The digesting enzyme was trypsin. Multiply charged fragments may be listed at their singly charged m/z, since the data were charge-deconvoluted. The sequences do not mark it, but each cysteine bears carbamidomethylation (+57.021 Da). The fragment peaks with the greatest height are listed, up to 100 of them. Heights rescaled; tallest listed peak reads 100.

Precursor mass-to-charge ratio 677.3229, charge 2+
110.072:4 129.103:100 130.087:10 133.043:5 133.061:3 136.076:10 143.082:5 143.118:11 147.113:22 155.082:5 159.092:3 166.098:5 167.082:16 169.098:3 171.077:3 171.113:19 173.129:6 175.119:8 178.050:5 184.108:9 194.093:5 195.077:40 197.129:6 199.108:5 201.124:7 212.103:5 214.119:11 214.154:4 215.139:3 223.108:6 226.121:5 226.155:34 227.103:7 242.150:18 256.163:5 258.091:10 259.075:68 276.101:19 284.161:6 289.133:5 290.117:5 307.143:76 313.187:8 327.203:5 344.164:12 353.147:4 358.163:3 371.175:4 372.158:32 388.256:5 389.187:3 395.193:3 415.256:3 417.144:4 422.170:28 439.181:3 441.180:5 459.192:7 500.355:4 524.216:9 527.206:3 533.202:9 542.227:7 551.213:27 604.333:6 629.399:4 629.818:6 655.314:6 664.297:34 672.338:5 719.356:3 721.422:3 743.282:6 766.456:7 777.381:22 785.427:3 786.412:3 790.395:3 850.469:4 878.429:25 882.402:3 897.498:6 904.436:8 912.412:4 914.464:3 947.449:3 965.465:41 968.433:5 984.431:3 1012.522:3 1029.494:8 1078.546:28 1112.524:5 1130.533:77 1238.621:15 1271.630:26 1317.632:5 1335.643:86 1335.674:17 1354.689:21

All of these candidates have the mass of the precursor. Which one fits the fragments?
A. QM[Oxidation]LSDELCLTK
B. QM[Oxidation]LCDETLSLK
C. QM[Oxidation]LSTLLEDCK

C. Matched b and y ions by option: 6 for A, 5 for B and 11 for C.

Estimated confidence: 99%
Fragment assignments: 129.103 y1-H2O, 130.087 y1-NH3, 133.043 imm(C(cam)), 147.113 y1, 212.103 b2-CH4SO, 258.091 b2-H2O, 259.075 b2-NH3, 276.101 b2, 289.133 y2-H2O, 290.117 y2-NH3, 307.143 y2, 358.163 internal LED, 371.175 b3-H2O, 372.158 b3-NH3, 389.187 b3, 415.256 internal LSTL, 422.170 y3, 459.192 b4-NH3, 533.202 y4-H2O, 551.213 y4, 664.297 y5, 672.338 b6-H2O, 777.381 y6, 785.427 b7-H2O, 786.412 b7-NH3, 878.429 y7, 914.464 b8-H2O, 947.449 y8-H2O, 965.465 y8, 1029.494 b9-H2O, 1078.546 y9